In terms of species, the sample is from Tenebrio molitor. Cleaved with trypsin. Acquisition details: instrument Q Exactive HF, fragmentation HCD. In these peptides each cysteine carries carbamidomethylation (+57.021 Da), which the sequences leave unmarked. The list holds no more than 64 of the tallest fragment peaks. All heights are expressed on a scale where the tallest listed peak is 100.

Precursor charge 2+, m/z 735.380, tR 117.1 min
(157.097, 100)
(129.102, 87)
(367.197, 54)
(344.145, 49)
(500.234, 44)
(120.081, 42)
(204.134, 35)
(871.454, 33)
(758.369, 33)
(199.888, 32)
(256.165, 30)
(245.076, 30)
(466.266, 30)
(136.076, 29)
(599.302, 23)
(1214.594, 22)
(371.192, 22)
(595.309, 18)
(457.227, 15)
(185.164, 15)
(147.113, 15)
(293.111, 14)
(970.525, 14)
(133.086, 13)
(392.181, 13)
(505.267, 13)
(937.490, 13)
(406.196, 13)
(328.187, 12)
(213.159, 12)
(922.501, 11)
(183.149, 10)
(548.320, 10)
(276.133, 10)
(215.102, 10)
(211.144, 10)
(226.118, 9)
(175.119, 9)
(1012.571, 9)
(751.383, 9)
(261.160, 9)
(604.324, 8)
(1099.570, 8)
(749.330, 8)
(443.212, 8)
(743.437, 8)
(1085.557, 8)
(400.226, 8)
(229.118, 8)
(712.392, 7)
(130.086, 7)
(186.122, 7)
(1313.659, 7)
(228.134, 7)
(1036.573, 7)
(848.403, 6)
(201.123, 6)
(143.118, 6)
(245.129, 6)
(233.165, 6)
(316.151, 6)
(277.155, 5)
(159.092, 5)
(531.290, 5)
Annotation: 147.11 is y1; 204.13 is y2; 367.20 is y3; 466.27 is y4; 595.31 is y5; 758.37 is y6; 871.45 is y7; 970.53 is y8; 1099.57 is y9; 1214.59 is y10; 1313.66 is y11; 157.10 is b1; 256.17 is b2; 371.19 is b3; 500.23 is b4; 599.30 is b5; 712.39 is b6; 130.09 is y1-17; 186.12 is y2-18; 1085.56 is b9-18; 129.10 is a1; 185.16 is internal VL-28; 201.12 is internal EV-28; 213.16 is internal VL; 215.10 is internal VD; 229.12 is internal EV; 245.08 is internal DE; 277.16 is internal LY; 293.11 is internal YE; 344.15 is internal VDE; 392.18 is internal YEV; 406.20 is internal LYE; 443.21 is internal VDEV; 457.23 is internal DEVL; 505.27 is internal EVLY; 136.08 is immonium Y
Best hit: [Carbamyl]-LVDEVLYEVYGK
Certainty: probable
Could also be: none close
PTMs: carbamylation on the N-terminus
Formula: C68H104N14O22
Calculated monoisotopic mass: 1468.7450 Da
Bond coverage: 11 of 11
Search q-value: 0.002
Order not fixed by the main ion series: none